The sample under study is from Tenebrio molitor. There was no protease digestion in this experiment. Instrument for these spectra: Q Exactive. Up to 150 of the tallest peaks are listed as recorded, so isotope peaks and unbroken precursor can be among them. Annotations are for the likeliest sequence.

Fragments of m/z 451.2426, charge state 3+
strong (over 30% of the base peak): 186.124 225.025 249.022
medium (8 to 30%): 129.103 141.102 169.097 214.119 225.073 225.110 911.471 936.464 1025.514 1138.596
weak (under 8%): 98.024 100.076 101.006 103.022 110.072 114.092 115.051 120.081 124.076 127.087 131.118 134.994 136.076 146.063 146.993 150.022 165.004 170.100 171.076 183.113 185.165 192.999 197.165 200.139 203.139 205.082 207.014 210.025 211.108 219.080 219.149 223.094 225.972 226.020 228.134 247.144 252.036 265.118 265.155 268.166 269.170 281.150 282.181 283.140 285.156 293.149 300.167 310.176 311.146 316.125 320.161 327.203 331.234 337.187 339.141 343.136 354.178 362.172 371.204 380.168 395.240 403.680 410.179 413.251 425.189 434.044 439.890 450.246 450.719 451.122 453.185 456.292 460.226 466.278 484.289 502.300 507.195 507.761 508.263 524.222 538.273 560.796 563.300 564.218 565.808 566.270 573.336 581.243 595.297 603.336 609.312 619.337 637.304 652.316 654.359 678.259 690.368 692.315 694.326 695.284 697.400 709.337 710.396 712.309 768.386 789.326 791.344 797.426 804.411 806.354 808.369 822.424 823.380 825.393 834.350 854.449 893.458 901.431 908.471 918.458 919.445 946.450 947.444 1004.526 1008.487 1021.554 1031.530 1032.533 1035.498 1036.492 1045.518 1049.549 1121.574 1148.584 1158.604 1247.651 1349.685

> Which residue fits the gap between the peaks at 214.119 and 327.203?
Gap of 113.084 observed, consistent with residue mass 113.084 for leucine or isoleucine (L/I).

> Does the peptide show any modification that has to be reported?
No, there is none to report.

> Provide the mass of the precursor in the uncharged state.
Subtract 1.00728 from the m/z and multiply the result by 3: 1350.706 Da.

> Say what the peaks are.
203.139 y2
331.234 y3
502.300 y5
573.336 y6
710.396 y7
797.426 y8
854.449 y9
911.471 y10
1025.514 y11
1138.596 y12
619.337 y13^2+
214.119 b2
327.203 b3
893.458 y10-H2O
1008.487 y11-NH3
1121.574 y12-NH3
560.796 y12-H2O^2+
310.176 b3-NH3
186.124 a2
285.156 internal ING
300.167 internal GNK
316.125 internal NGGS
339.141 internal GGSH
371.204 internal AGNK
380.168 internal HAGN
413.251 internal GNKL
110.072 immonium H

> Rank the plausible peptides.
NVINGGSHAGNKLA, 99%

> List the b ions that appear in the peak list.
b2 and b3.

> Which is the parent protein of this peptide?
Enolase (GEV33_003894, A0A8J6HQE3), residues 240 to 253.